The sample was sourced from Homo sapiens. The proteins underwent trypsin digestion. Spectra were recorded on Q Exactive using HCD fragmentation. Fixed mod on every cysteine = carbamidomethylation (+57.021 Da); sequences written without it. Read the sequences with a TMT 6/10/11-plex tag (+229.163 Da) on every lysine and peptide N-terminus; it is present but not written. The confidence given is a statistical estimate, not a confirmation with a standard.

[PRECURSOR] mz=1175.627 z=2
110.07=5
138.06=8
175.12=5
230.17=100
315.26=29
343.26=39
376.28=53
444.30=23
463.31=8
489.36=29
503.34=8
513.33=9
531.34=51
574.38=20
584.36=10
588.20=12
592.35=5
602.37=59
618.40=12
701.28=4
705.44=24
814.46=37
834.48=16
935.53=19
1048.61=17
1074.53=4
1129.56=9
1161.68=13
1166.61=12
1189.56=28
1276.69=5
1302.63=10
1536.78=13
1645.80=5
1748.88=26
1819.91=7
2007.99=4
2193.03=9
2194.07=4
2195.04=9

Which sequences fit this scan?
ITSAPDMEDILTESEIK (0.99)

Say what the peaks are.
230.17: cleaved tag, 315.26: a1+, 343.26: b1+, 376.28: y1+, 444.30: b2+, 489.36: y2+, 503.34: a3+, 513.33: b3-H2O+, 531.34: b3+, 574.38: a4+, 584.36: b4-H2O+, 588.20: int(PDMED), 602.37: b4+, 618.40: y3+, 701.28: int(PDMEDI), 705.44: y4+, 814.46: b6+, 834.48: y5+, 935.53: y6+, 1048.61: y7+, 1074.53: b8+, 1161.68: y8+, 1166.61: precursor-H2O++, 1189.56: b9+, 1302.63: b10+, 1536.78: y11+, 1645.80: b13+, 1748.88: y13+, 1819.91: y14+, 2007.99: y16+

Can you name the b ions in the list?
b1, b2, b3, b4, b6, b8, b9, b10 and b13.

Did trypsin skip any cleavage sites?
Missed sites: 0.

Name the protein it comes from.
Translin-associated protein X (TSNAX, Q99598), residues 77 to 93.